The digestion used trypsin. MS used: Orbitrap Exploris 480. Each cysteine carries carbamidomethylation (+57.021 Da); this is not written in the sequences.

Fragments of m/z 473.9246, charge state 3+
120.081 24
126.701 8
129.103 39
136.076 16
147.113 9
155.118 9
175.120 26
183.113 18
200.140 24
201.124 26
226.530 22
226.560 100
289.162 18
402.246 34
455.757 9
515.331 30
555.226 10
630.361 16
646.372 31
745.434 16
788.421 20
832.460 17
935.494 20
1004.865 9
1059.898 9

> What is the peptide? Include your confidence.
NLEKFSADLINR [99%]

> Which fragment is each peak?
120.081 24 imm. F
126.701 8 none
129.103 39 none
136.076 16 none
147.113 9 none
155.118 9 none
175.120 26 y1+
183.113 18 none
200.140 24 a2+
201.124 26 none
226.530 22 none
226.560 100 none
289.162 18 y2+
402.246 34 y3+
455.757 9 none
515.331 30 y4+
555.226 10 none
630.361 16 y5+
646.372 31 none
745.434 16 none
788.421 20 y7+
832.460 17 none
935.494 20 y8+
1004.865 9 none
1059.898 9 none

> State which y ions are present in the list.
y1, y2, y3, y4, y5, y7 and y8.